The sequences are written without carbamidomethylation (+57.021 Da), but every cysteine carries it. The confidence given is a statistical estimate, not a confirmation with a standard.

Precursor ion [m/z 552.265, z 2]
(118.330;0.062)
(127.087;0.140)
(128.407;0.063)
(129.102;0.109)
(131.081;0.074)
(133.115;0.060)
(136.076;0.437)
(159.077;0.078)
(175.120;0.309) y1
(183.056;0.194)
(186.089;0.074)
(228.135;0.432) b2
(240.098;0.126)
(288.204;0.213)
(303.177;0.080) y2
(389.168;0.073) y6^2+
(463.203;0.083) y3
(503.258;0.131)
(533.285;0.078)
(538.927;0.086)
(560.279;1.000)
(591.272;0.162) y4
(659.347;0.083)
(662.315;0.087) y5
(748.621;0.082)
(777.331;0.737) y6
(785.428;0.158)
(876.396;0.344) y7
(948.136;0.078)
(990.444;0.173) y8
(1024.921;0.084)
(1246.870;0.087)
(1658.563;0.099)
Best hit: INVN[Deamidated]AQCQR
P(correct): 99%
Modified residues: deamidation on N4 | Calculated monoisotopic mass: 1102.5189 Da

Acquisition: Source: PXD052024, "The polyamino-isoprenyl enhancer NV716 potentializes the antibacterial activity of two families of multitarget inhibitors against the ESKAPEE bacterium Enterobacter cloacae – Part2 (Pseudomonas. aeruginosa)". Taxon: Pseudomonas aeruginosa BWHPSA046. Sample details: strain: PAO1; material: total cell lysate; extract: streptavidin enrichment of desthiobiotin-clicked proteins. The peptides come from proteins digested with trypsin. MS used: Q Exactive Plus. The peak lists were processed by MaxQuant, which moves fragments of known charge to their 1+ m/z.